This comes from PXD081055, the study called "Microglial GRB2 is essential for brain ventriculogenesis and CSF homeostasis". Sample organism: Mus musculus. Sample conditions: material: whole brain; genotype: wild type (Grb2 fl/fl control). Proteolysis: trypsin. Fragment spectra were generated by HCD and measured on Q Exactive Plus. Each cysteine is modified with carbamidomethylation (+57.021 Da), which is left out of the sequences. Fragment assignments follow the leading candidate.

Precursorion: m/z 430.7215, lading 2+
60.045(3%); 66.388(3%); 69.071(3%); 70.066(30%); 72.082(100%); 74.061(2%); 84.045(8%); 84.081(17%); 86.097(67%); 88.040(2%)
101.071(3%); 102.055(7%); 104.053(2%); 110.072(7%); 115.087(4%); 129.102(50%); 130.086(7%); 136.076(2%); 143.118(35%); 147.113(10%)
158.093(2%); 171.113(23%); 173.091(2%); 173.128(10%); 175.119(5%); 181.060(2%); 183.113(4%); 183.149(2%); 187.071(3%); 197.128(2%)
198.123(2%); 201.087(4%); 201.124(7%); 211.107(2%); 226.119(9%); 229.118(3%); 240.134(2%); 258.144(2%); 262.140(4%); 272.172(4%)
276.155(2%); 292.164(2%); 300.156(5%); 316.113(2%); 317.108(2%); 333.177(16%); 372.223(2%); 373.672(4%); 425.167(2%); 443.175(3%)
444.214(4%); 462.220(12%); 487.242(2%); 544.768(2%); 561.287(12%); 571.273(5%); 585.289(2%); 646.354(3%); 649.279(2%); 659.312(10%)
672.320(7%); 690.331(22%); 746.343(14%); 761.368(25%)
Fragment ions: 147.113: y1 +K, 276.155: y2 +E, 333.177: y3 +G, 462.220: y4 +E, 561.287: y5 +V, 690.331: y6 +E, 761.368: y7 +A, 171.113: b2 +VA, 300.156: b3 +E, 585.289: b6 +VEG, 129.102: y1-H2O, 130.086: y1-NH3, 258.144: y2-H2O, 444.214: y4-H2O, 672.320: y6-H2O, 143.118: a2, 173.091: int AE-CO, 187.071: int EG, 201.087: int AE, 201.124: int EV-CO, 211.107: int EV-H2O, 229.118: int EV, 316.113: int EGE, 72.082: imm. V, 84.045: imm. E-H2O, 84.081: imm. K-NH3, 102.055: imm. E
Call: VAEVEGEK - firm
Modifications: none
Molecular formula: C36H61N9O15
Theoretical neutral mass: 859.4287 Da
Backbone bonds with an ion: 7 of 7
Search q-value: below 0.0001
From protein: Mitochondrial proton/calcium exchanger protein (Letm1, Q9Z2I0)
Residues: 451-458
Protein's organism: Mus musculus
Precursor neutral mass: 859.428 Da
Order not fixed by the main ion series: none